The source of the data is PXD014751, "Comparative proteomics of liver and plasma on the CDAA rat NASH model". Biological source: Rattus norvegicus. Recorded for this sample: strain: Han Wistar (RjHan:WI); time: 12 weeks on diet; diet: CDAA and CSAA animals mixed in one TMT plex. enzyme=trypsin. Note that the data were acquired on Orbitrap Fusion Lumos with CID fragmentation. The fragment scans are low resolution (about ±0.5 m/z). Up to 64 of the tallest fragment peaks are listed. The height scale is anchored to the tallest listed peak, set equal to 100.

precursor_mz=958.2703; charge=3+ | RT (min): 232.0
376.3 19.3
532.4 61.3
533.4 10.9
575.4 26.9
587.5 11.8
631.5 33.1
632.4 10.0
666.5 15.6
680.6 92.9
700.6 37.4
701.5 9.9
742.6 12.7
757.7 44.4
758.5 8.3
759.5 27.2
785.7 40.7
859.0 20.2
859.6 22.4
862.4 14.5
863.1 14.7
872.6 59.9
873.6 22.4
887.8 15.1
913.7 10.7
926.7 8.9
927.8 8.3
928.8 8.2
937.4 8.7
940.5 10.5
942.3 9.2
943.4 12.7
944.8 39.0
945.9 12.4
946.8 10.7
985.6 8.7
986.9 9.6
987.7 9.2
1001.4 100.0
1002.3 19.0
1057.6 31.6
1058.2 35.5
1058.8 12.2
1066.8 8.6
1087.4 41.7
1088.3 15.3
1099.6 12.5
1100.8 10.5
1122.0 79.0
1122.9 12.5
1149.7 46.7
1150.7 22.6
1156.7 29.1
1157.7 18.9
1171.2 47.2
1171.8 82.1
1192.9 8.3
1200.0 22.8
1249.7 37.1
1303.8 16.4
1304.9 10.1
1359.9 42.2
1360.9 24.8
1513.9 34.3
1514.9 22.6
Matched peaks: 376.3 -> y1; 532.4 -> y3; 631.5 -> y4; 759.5 -> y5; 872.6 -> y6; 985.6 -> y7; 1099.6 -> y8; 1156.7 -> y9; 1303.8 -> y10; 1513.9 -> y12; 757.7 -> y12^2; 862.4 -> y14^2; 1087.4 -> y19^2; 587.5 -> b1; 700.6 -> b2; 1149.7 -> b7; 575.4 -> b7^2; 1359.9 -> b9; 680.6 -> b9^2; 785.7 -> b11^2; 859.0 -> b12^2; 887.8 -> b13^2; 944.8 -> b14^2; 1001.4 -> b15^2; 1057.6 -> b16^2; 1122.0 -> b17^2; 1171.2 -> b18^2; 1200.0 -> b19^2; 1249.7 -> b20^2; 533.4 -> y3 M+1; 632.4 -> y4 M+1; 701.5 -> b2 M+1; 873.6 -> y6 M+1; 1100.8 -> y8 M+1; 1150.7 -> b7 M+1; 1157.7 -> y9 M+1; 1304.9 -> y10 M+1; 1360.9 -> b9 M+1; 1514.9 -> y12 M+1
Candidate: [TMT6plex]-K[TMT6plex]LPPGPTPLPIFGNILQVGVK[TMT6plex] (0.99)
Mods: a TMT 6/10/11-plex tag on the N-terminus, a TMT 6/10/11-plex tag on K1 and a TMT 6/10/11-plex tag on K21
Molecular formula: C129[13C]12H233N28[15N]3O31
Calculated mass: 2871.7922 Da
Error: -1.1 ppm
Explained intensity: 76%
Cleavages seen: 14 of 20
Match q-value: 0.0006
Order not shown by the fragments: P3-T7, P8-L9, P10-I11